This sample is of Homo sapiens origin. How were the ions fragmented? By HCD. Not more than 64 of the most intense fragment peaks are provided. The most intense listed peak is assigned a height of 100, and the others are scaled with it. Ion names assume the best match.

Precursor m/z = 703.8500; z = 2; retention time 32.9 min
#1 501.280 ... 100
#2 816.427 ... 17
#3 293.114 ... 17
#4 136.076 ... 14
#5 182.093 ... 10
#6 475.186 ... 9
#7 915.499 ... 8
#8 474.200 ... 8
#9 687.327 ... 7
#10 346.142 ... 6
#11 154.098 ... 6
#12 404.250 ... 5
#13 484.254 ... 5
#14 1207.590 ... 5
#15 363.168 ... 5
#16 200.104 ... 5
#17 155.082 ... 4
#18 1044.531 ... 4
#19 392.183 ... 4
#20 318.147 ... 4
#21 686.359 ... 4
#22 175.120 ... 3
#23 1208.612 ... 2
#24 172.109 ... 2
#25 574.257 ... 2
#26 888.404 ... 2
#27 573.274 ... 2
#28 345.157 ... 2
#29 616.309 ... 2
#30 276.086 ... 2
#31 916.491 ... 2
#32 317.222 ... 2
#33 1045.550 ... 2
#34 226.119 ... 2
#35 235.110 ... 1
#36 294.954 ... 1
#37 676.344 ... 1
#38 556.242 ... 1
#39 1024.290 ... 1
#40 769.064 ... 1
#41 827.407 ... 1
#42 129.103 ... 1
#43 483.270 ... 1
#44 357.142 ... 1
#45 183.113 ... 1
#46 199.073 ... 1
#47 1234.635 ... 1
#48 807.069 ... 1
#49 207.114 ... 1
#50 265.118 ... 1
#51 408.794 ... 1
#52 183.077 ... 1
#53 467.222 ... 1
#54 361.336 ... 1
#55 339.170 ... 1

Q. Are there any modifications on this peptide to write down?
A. No modifications to list.

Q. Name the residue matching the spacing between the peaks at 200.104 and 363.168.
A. The gap is 163.064, which matches tyrosine (Y), residue mass 163.063.

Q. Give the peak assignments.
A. 175.12 = y1, 501.28 = y4, 616.31 = y5, 816.43 = y7, 915.50 = y8, 1044.53 = y9, 200.10 = b2, 363.17 = b3, 483.27 = y4-H2O, 484.25 = y4-NH3, 182.09 = b2-H2O, 183.08 = b2-NH3, 345.16 = b3-H2O, 346.14 = b3-NH3, 474.20 = b4-H2O, 475.19 = b4-NH3, 573.27 = b5-H2O, 574.26 = b5-NH3, 686.36 = b6-H2O, 172.11 = a2, 207.11 = int(AY-CO), 226.12 = int(PQ), 235.11 = int(AY), 265.12 = int(YE-CO), 293.11 = int(YE), 392.18 = int(YEV), 136.08 = immonium Y

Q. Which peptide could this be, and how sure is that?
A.
  QAYEVLSDPQTR (99%)

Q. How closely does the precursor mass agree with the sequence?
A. Theoretical m/z 703.8492; mass error +1.2 ppm.

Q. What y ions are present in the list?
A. y1, y4, y5, y7, y8 and y9.